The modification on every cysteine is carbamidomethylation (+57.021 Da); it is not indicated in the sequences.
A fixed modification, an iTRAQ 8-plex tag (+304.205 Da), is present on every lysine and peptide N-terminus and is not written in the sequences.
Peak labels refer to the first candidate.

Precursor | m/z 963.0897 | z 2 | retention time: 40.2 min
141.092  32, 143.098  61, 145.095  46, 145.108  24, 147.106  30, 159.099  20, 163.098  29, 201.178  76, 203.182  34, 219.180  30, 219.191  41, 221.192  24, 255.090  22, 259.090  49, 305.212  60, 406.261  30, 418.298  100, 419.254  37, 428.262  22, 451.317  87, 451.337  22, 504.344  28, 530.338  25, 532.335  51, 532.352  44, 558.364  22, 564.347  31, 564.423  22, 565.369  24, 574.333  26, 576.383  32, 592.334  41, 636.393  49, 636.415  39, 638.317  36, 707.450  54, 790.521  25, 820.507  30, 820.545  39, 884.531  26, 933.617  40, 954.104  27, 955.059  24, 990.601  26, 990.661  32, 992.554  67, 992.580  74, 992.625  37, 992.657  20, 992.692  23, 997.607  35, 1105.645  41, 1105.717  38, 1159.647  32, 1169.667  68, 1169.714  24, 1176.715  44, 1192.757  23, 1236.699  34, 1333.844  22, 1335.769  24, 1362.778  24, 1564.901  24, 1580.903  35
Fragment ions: 418.298 b1 | 451.317 y1 | 992.554 b7 | 305.212 tag ion | 1105.645 b8 | 933.617 y6 | 1236.699 y9 | 820.507 y5 | 558.364 b3-H2O
Putative peptide: LGTLTSDIAGQLK
Probability: 0.90
Also possible: none in contention
Molecular formula: C71[13C]14H149N21[15N]2O26
Bonds covered: 5 of 12
Neutral mass: 1924.165 Da
Order not fixed by the main ion series: G2-L4, T5-D7, A9-L12

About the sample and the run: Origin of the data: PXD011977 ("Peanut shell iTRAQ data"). The sample was sourced from Arachis hypogaea. Sample conditions: run type: fraction series; material: shell; extract: high-pH reversed-phase peptide fraction; itraq channels: mixed treatment conditions. The digesting enzyme was trypsin. Analysis was carried out on TripleTOF 5600.